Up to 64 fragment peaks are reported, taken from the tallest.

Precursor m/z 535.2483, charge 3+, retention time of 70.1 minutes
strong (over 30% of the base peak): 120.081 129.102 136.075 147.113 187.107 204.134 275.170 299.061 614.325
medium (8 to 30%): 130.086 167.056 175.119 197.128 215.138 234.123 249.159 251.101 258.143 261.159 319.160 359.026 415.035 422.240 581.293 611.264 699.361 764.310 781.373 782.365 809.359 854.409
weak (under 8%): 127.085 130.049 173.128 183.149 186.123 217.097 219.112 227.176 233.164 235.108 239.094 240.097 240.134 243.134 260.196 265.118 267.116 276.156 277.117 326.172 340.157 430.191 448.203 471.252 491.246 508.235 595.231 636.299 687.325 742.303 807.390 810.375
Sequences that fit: {"KVENLDYMYEN[Deamidated]GK": "99%"}
Intensity explained: 37% | Backbone bonds with an ion: 8 of 12 | Precursor neutral mass: 1602.723 Da | Residues whose order the peaks leave open: K1-N4, L5-D6
Assignments: 129.102 = y1-H2O; 130.086 = y1-NH3; 136.075 = immonium Y; 147.113 = y1; 186.123 = y2-H2O; 187.107 = y2-NH3; 204.134 = y2; 319.160 = y3; 430.191 = y4-H2O; 448.203 = y4; 471.252 = b4; 611.264 = y5; 699.361 = b6; 742.303 = y6

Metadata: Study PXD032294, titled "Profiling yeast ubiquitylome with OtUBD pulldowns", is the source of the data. Species: Saccharomyces cerevisiae. Experimental condition: material: whole cell lysate, affinity pulldown eluate; medium: YPD; time: mid-exponential phase. The protein sample was treated with trypsin for digestion. Note that the instrument was Q Exactive.